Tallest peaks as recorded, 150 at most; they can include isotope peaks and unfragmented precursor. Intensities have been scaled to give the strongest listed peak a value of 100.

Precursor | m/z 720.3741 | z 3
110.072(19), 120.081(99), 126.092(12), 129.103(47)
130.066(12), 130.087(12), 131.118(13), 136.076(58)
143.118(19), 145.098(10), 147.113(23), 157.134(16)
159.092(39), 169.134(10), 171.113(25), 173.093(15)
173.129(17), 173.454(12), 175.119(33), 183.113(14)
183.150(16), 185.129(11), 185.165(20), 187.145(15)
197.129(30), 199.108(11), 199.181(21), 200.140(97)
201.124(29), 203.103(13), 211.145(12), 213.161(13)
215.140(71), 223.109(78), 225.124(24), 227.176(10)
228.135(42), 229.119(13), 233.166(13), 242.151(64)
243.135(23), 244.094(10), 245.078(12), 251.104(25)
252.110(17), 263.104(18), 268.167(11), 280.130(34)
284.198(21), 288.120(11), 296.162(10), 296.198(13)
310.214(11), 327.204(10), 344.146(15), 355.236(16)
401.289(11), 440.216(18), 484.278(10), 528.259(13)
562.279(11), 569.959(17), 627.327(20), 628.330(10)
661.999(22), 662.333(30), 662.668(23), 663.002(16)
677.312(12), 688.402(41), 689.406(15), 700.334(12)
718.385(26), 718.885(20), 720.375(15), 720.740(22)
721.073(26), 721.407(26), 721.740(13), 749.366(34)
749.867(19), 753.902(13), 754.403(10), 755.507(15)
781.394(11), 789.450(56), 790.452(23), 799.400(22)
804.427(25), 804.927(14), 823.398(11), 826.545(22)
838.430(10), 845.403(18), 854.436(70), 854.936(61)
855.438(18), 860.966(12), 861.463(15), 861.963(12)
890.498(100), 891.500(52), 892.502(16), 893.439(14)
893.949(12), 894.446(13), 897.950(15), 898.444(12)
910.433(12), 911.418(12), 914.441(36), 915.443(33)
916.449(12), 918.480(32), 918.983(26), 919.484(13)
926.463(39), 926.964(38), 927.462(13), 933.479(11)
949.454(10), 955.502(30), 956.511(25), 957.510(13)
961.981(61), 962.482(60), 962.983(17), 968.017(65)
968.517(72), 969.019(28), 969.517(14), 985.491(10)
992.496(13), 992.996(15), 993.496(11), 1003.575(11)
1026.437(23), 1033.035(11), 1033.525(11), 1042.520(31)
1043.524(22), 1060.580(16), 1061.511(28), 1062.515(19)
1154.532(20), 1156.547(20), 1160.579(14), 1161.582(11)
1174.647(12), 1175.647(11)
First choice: LQLGGSDQWGNITTGTELIR
Conf.: almost certain
Modified residues: none | Theoretical neutral mass: 2158.1018 Da | Intensity explained: 17% | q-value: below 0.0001 | Precursor neutral mass: 2158.100 Da
Matched peaks:
ion	m/z
immonium W	159.09
y1	175.12
b2-NH3	225.12
b2	242.15
b3	355.24
y3	401.29
y6	688.40
y6 M+1	689.41
prec^3+	720.38
b8-H2O	781.39
y7	789.45
y7 M+1	790.45
b8	799.40
y8	890.50
y8 M+1	891.50
y8 M+2	892.50
y9	1003.58
b11	1156.55
y11	1174.65
y11 M+1	1175.65

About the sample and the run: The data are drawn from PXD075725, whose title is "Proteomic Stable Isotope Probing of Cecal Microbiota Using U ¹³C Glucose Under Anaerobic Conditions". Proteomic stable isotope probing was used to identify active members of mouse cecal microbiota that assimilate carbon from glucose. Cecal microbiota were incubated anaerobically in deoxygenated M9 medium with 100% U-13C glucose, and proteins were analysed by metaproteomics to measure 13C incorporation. The sample: organism: mouse cecal microbiota; treatment: 100% U-13C glucose labelling; medium: deoxygenated M9 medium with 0.3 g/L sodium thioglycolate; setting: anaerobic incubation. Cleaved with trypsin. Instrument: Orbitrap Fusion Lumos, HCD.